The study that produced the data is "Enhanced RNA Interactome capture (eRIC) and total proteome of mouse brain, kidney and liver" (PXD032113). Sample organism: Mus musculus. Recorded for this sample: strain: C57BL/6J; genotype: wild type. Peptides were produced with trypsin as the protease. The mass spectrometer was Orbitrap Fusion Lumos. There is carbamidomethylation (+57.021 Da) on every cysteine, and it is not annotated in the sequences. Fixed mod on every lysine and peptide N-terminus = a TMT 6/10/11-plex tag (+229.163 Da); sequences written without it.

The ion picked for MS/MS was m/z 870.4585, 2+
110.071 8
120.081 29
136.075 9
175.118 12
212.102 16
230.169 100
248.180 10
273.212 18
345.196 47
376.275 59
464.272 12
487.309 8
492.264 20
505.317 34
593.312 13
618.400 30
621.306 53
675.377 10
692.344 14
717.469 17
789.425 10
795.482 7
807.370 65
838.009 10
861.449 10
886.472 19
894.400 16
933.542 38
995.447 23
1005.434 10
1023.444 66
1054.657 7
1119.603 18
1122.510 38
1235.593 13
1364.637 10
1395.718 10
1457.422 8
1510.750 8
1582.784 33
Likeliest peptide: DFEADSEVIEK
How sure: 0.99
Molecular formula: C71[13C]8H124N14[15N]2O27
Monoisotopic mass: 1738.9031 Da
Precursor mass error: -0.4 ppm
Share of listed intensity explained: 80%
Bonds covered: 10 of 10
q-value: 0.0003
Species: Mus musculus
Observed mass: 1738.902 Da
Order not shown by the fragments: none
Assigned peaks:
110.071 8 ?
120.081 29 F immonium
136.075 9 ?
175.118 12 ?
212.102 16 ?
230.169 100 tag ion
248.180 10 ?
273.212 18 ?
345.196 47 b1
376.275 59 y1
464.272 12 a2
487.309 8 y2-H2O
492.264 20 b2
505.317 34 y2
593.312 13 a3
618.400 30 y3
621.306 53 b3
675.377 10 ?
692.344 14 b4
717.469 17 y4
789.425 10 ?
795.482 7 ?
807.370 65 b5
838.009 10 ?
861.449 10 precursor-H2O²⁺
886.472 19 ?
894.400 16 b6
933.542 38 y6
995.447 23 a7
1005.434 10 b7-H2O
1023.444 66 b7
1054.657 7 ?
1119.603 18 y8
1122.510 38 b8
1235.593 13 b9
1364.637 10 b10
1395.718 10 y10
1457.422 8 ?
1510.750 8 ?
1582.784 33 ?